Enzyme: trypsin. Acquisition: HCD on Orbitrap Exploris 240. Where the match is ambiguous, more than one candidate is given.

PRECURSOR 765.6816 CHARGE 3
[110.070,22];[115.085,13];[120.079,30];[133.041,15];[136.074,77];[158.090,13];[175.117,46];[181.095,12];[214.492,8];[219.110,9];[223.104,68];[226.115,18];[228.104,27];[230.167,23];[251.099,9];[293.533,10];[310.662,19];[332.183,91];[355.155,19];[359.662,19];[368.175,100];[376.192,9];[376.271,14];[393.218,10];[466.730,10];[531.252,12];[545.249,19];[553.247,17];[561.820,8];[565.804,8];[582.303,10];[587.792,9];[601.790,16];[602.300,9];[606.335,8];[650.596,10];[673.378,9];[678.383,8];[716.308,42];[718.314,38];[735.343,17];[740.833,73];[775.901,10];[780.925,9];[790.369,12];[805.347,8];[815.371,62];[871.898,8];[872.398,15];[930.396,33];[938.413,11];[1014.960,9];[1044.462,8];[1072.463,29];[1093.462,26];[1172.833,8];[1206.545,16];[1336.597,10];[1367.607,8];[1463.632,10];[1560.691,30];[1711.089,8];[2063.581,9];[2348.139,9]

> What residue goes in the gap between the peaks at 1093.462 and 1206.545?
The spacing of 113.083 matches leucine or isoleucine (L/I), whose residue mass is 113.084.

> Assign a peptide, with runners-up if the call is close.
* SYGRRDPQELYDVYC[+57.0215]FAR [99%]

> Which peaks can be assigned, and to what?
- 368.175: b6²⁺
- 136.074: Y immonium
- 740.833: b12²⁺
- 223.104: a2
- 815.371: y6
- 175.117: y1
- 716.308: y5
- 718.314: b6-NH3
- 930.396: y7
- 120.079: F immonium
- 1560.691: y12
- 1072.463: b9-NH3
- 1093.462: y8
- 545.249: b9²⁺
- 310.662: b5²⁺
- 359.662: b6-NH3²⁺
- 355.155: PQE internal
- 226.115: PQ internal
- 553.247: y4
- 735.343: b6
- 601.790: b10²⁺
- 1206.545: y9
- 133.041: C(cam) immonium
- 872.398: b14²⁺ 13C
- 158.090: y1-NH3
- 790.369: b13²⁺
- 1463.632: b12-NH3
- 393.218: y3
- 219.110: FA internal
- 376.192: y3-NH3
- 251.099: b2
- 871.898: b14²⁺

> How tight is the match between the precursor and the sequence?
Error -13.4 ppm vs. calculated m/z 765.6919.

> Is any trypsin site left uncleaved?
Missed sites: 2, after R4 and R5.